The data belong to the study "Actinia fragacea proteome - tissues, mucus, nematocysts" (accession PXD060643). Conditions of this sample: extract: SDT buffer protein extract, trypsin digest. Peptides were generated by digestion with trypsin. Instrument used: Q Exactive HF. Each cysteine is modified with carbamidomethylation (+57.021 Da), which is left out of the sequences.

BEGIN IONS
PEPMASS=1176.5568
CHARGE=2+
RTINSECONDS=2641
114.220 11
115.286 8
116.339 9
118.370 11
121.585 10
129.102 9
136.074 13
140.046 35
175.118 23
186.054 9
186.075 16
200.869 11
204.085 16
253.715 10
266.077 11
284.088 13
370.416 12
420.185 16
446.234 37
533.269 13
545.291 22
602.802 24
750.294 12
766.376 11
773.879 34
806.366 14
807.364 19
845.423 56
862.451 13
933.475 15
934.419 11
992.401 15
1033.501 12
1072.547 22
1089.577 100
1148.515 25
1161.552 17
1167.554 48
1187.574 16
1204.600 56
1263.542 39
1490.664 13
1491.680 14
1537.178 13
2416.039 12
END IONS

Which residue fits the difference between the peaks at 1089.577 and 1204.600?
A residue mass of 115.027, that of aspartate (D), matches the observed gap of 115.023.

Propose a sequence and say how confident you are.
SGFQLSGEQVDDQVPYRPSSR (prob. 0.90)

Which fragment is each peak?
136.074 is immonium Y, 175.118 is y1, 420.185 is b4, 446.234 is y4, 533.269 is b5, 602.802 is y10++, 773.879 is y13++, 806.366 is b8, 845.423 is y7-NH3, 862.451 is y7, 934.419 is b9, 1033.501 is b10, 1072.547 is y9-NH3, 1089.577 is y9, 1148.515 is b11, 1167.554 is prec-H2O++, 1187.574 is y10-NH3, 1204.600 is y10, 1263.542 is b12, 1490.664 is b14, 1491.680 is b14 isotope

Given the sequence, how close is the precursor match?
The theoretical m/z is 1176.5644, which gives an error of -6.4 ppm.

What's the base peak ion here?
m/z 1089.577, ion y9, the last 9 residues (QVPYRPSSR), charge 1+.